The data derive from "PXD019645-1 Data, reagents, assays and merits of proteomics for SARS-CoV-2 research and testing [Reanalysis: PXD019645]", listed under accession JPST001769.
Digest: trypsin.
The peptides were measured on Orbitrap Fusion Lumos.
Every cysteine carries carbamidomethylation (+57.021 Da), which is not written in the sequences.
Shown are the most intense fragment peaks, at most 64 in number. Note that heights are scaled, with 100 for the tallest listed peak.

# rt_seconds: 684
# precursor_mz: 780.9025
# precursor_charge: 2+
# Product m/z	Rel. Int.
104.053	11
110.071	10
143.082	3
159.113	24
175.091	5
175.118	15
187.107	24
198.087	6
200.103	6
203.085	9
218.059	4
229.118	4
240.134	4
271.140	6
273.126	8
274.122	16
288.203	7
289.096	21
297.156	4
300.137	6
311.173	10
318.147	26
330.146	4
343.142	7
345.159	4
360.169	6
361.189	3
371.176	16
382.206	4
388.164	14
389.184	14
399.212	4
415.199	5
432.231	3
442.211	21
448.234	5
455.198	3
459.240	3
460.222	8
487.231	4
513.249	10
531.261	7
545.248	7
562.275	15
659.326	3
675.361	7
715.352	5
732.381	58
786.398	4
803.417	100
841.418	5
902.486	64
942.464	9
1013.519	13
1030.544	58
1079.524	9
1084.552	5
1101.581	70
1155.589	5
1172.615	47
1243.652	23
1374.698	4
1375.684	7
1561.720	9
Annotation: 104.053 is immonium M, 143.082 is internal AA, 159.113 is a2, 175.091 is internal MA-CO, 175.118 is y1, 187.107 is b2, 200.103 is internal AQ, 203.085 is internal MA, 271.140 is internal AAQ, 274.122 is internal CL, 288.203 is y2, 300.137 is b3-H2O, 318.147 is b3, 345.159 is internal MAAA, 361.189 is a4, 371.176 is b4-H2O, 388.164 is internal LNC, 389.184 is b4, 442.211 is b5-H2O, 448.234 is y3, 460.222 is b5, 513.249 is b6-H2O, 531.261 is b6, 545.248 is y4-NH3, 562.275 is y4, 675.361 is y5, 715.352 is y6-NH3, 732.381 is y6, 786.398 is y7-NH3, 803.417 is y7, 902.486 is y8, 1013.519 is y9-NH3, 1030.544 is y9, 1084.552 is y10-NH3, 1101.581 is y10, 1155.589 is y11-NH3, 1172.615 is y11, 1243.652 is y12, 1374.698 is y13
Peptide call: SVMAAAQVAGLNCLR - almost certain
Modified residues: only the fixed ones; Calculated monoisotopic mass: 1559.7912 Da; Mass error: -0.5 ppm; Intensity explained: 83%; Measured neutral mass: 1559.790 Da